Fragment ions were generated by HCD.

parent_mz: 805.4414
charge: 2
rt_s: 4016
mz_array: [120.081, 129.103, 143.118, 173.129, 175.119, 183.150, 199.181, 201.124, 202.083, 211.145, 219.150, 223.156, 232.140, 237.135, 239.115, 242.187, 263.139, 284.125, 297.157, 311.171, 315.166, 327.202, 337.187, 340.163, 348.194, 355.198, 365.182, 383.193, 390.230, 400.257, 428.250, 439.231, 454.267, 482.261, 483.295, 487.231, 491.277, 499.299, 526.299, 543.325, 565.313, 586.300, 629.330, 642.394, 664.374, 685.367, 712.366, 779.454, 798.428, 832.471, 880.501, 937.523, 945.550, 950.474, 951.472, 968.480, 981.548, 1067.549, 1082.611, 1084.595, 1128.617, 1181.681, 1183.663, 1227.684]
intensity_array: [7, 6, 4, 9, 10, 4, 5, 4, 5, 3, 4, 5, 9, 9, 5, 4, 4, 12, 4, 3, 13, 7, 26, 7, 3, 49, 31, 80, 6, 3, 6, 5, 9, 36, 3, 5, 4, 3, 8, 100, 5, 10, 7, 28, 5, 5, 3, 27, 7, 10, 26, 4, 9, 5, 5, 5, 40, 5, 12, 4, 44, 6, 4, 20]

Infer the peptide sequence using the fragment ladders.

The precursor at m/z 805.4414 with charge 2+ has a neutral mass of 1608.868 Da.

y series, read from the C-terminus, starting from water plus a proton (19.018):
y1 175.119: +156.101 = R
y2 232.140: +57.021 = G
y ion 543.325: +311.185 = an unresolved gap
y ion 642.394: +99.069 = V
y ion 779.454: +137.060 = H
y ion 880.501: +101.047 = T
y ion 981.548: +101.047 = T
y ion 1128.617: +147.069 = F
y ion 1227.684: +99.067 = V
From: last y ion; to: whole peptide (MH+); difference: 382.19 = an unresolved gap

b ions in order from the N-terminus, measured from a proton (1.007):
b ion 284.125: +283.118 = possibly P + W (order not shown)
b ion 383.193: +99.068 = V
b ion 482.261: +99.068 = V
b ion 629.330: +147.069 = F
b ion 968.480: +339.150 = an unresolved gap
b ion 1067.549: +99.069 = V

Putting the steps together: <283.118>VVFTTHV<311.185>GR. This is not a full sequence.

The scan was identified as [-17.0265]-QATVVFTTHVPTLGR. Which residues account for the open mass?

- [-17.0265]-QAT: calculated 283.117, observed 283.118
- PTL: calculated 311.185, observed 311.185
Total: 1608.862 Da calculated, 1608.868 Da from the precursor.

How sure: 0.99
Fragment assignments: 120.081 Imm-F; 173.129 TV-CO internal; 175.119 y1; 201.124 TV internal; 232.140 y2; 237.135 HV internal; 239.115 TH internal; 284.125 b3; 340.163 TTH internal; 348.194 VFT internal; 355.198 a4; 365.182 b4-H2O; 383.193 b4; 390.230 y7^2; 439.231 TTHV internal; 454.267 a5; 482.261 b5; 487.231 FTTH internal; 491.277 y9^2; 526.299 y5-NH3; 543.325 y5; 629.330 b6; 642.394 y6; 712.366 b7-H2O; 779.454 y7; 880.501 y8; 950.474 b9-H2O; 951.472 b9-H2O M+1; 968.480 b9; 981.548 y9; 1067.549 b10; 1128.617 y10; 1227.684 y11